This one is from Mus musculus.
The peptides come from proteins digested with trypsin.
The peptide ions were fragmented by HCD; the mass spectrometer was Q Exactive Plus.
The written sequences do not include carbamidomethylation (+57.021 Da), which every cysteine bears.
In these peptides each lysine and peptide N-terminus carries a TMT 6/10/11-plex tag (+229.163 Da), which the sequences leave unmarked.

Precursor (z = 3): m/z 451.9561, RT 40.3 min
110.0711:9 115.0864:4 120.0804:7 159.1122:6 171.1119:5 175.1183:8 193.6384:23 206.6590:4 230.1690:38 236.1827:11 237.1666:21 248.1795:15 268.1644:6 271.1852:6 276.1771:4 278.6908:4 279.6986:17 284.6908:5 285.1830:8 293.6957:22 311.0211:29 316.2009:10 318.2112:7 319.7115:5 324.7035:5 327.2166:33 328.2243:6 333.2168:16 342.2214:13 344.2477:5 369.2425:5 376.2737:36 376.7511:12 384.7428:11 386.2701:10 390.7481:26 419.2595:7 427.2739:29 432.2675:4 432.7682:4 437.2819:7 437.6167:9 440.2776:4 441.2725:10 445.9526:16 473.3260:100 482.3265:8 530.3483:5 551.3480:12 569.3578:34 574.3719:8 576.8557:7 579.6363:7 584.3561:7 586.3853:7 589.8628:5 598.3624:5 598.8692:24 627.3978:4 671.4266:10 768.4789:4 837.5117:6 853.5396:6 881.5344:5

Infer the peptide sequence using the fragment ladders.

The precursor ion at m/z 451.9561 carries charge 3+, so its neutral mass is 1352.846 Da.

y series from the C-terminal end, starting value H2O + H+ (19.018):
y1 376.2737: +357.2559 = K(+229.16)
y2 473.3260: +97.0523 = P
y3 574.3719: +101.0459 = T
y4 671.4266: +97.0547 = P
y5 768.4789: +97.0523 = P
Between the last y ion and the whole peptide (MH+): 585.37 = a gap of unknown composition

b-ion series, N-terminus onward, starting at 1.007 (a proton):
b1 386.2701: +385.2628 = R with the terminal +229.16
b3 586.3853: +200.1152 = tentatively L/I + S, or T + V, order unknown
b 881.5344: +295.1491 = a gap of unknown composition
MH+ less water exceeds the last b ion by 454.31, corresponding to tentatively K(+229.16) + P, order unknown

Reading, N- to C-terminus: R<gap 200.1152>PPTPK (unresolved stretches are given as masses).

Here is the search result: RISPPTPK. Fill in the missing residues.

200.1152: IS, 200.116 by calculation
Total: 1352.855 Da calculated, 1352.846 Da from the precursor.

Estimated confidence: 99%
Labelled peaks: 193.6384 (b(1)^2) | 230.1690 (whole tag) | 237.1666 (y(2)^2) | 284.6908 (b(3)-H2O^2) | 285.1830 (b(3)-NH3^2) | 293.6957 (b(3)^2) | 333.2168 (b(4)-H2O^2) | 342.2214 (b(4)^2) | 376.2737 (y(1)) | 384.7428 (y(5)^2) | 386.2701 (b(1)) | 390.7481 (b(5)^2) | 432.2675 (b(6)-H2O^2) | 432.7682 (b(6)-H2O^2 iso1) | 441.2725 (b(6)^2) | 445.9526 (precursor-H2O^3) | 473.3260 (y(2)) | 482.3265 (b(2)-NH3) | 569.3578 (b(3)-NH3) | 574.3719 (y(3)) | 586.3853 (b(3)) | 671.4266 (y(4)) | 768.4789 (y(5)) | 853.5396 (a(6)) | 881.5344 (b(6))